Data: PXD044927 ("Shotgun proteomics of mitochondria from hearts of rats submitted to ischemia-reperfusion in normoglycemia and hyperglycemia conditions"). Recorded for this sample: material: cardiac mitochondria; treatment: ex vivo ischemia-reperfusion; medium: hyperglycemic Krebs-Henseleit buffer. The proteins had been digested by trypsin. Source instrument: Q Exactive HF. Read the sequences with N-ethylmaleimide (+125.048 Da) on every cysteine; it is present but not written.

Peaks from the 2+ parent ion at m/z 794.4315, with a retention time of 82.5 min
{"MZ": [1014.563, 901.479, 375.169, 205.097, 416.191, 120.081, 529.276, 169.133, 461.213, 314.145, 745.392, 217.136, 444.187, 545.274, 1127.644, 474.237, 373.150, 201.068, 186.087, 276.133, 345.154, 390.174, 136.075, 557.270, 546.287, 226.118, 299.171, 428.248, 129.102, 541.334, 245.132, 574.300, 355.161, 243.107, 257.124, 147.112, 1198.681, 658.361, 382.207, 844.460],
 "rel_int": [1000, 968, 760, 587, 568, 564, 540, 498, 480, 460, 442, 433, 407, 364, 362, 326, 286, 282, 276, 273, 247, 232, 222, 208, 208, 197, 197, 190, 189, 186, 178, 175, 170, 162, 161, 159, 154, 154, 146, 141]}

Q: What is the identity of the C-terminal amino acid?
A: K (lysine).

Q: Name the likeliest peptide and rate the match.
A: FGANAILGVSLAVCK
Assignment confidence: high, 99%

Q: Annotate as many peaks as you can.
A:
y9 1014.56
y8 901.48
y2 375.17
b2 205.10
immonium F 120.08
b5 461.21
internal GANA 314.15
y6 745.39
b5-NH3 444.19
y4 545.27
y10 1127.64
y3 474.24
b4-NH3 373.15
internal AN 186.09
b3 276.13
b4 390.17
b6-NH3 557.27
internal NAI 299.17
y1-H2O 129.10
b6 574.30
internal GAN 243.11
internal ANA 257.12
y1 147.11
y11 1198.68
y5 658.36
y7 844.46

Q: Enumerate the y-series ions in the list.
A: y1, y2, y3, y4, y5, y6, y7, y8, y9, y10 and y11.

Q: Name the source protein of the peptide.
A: Gamma-enolase (Eno2, P07323), residues 106 to 120 (shared; other genes: 6).